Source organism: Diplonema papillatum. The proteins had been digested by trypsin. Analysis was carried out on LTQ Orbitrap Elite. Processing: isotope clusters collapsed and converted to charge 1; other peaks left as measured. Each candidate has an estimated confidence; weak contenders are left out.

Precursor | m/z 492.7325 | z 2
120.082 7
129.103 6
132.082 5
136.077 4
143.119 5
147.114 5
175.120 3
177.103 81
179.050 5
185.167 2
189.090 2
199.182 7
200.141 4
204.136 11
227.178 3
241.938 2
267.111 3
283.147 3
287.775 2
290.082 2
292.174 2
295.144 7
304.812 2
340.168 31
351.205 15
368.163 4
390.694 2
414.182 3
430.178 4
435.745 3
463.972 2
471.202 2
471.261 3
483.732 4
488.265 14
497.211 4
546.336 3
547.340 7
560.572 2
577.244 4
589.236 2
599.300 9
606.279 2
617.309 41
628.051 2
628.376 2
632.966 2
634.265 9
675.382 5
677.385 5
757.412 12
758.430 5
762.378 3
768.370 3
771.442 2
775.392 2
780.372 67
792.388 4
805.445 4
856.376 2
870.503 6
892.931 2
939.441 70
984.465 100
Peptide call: [Carbamidomethyl]-FYEHFGK, 80%; or something unlisted, 20%
Peak identities:
120.082 7 imm F
129.103 6 y1-H2O
132.082 5 ?
136.077 4 imm Y
143.119 5 ?
147.114 5 y1
175.120 3 ?
177.103 81 a1
179.050 5 ?
185.167 2 ?
189.090 2 ?
199.182 7 ?
200.141 4 ?
204.136 11 y2
227.178 3 ?
241.938 2 ?
267.111 3 int(EH)
283.147 3 ?
287.775 2 ?
290.082 2 ?
292.174 2 ?
295.144 7 ?
304.812 2 ?
340.168 31 a2
351.205 15 y3
368.163 4 b2
390.694 2 y6(2+)
414.182 3 int(EHF)
430.178 4 int(YEH)
435.745 3 ?
463.972 2 ?
471.202 2 int(EHFG)
471.261 3 ?
483.732 4 precursor-H2O(2+)
488.265 14 y4
497.211 4 b3
546.336 3 ?
547.340 7 ?
560.572 2 ?
577.244 4 int(YEHF)
589.236 2 ?
599.300 9 y5-H2O
606.279 2 ?
617.309 41 y5
628.051 2 ?
628.376 2 ?
632.966 2 ?
634.265 9 b4
675.382 5 ?
677.385 5 ?
757.412 12 ?
758.430 5 ?
762.378 3 ?
768.370 3 ?
771.442 2 ?
775.392 2 ?
780.372 67 y6
792.388 4 ?
805.445 4 ?
856.376 2 ?
870.503 6 ?
892.931 2 ?
939.441 70 ?
984.465 100 precursor